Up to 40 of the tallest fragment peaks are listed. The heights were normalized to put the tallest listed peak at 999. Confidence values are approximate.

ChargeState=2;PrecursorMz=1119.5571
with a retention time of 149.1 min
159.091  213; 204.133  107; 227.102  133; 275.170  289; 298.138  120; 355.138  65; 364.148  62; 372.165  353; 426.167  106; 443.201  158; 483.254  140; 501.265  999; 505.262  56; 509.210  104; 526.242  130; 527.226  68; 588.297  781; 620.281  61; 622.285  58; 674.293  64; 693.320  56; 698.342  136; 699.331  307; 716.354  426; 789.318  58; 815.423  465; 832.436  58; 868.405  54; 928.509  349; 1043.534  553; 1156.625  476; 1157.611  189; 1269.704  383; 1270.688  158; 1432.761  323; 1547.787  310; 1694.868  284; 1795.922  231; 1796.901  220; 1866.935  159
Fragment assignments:
| m/z | ion |
|---|---|
| 204.133 | y2+ +GK |
| 275.170 | y3+ +A |
| 501.265 | y5+ +PE |
| 588.297 | y6+ +S |
| 716.354 | y7+ +Q |
| 815.423 | y8+ +V |
| 928.509 | y9+ +L |
| 1043.534 | y10+ +D |
| 1156.625 | y11+ +L |
| 1269.704 | y12+ +L |
| 1432.761 | y13+ +Y |
| 1547.787 | y14+ +D |
| 1694.868 | y15+ +F |
| 1795.922 | y16+ +T |
| 1866.935 | y17+ +A |
| 372.165 | b3+ +WGQ |
| 443.201 | b4+ +A |
| 483.254 | y5-H2O+ |
| 698.342 | y7-H2O+ |
| 699.331 | y7-NH3+ |
| 355.138 | b3-NH3+ |
| 526.242 | b5-H2O+ |
| 527.226 | b5-NH3+ |
| 674.293 | b6-NH3+ |
| 789.318 | b7-NH3+ |
| 227.102 | internal PE |
| 298.138 | internal PEA |
| 364.148 | internal TFD |
| 426.167 | internal FDY |
| 505.262 | internal DYLL |
| 159.091 | imm W |
Rank 1: WGQATFDYLLDLVQSPEAGK (very strong, 99%)
Molecular formula: C103H152N24O32; Calculated monoisotopic mass: 2237.1004 Da; Intensity explained: 90%; Protein's organism: Mytilus edulis

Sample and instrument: The sample was taken from Mytilus edulis. The sample: material: digestive gland mitochondria; extract: phosphoprotein enrichment; treatment: normoxic control. Digestion of the proteins employed trypsin. Instrument used: Q Exactive.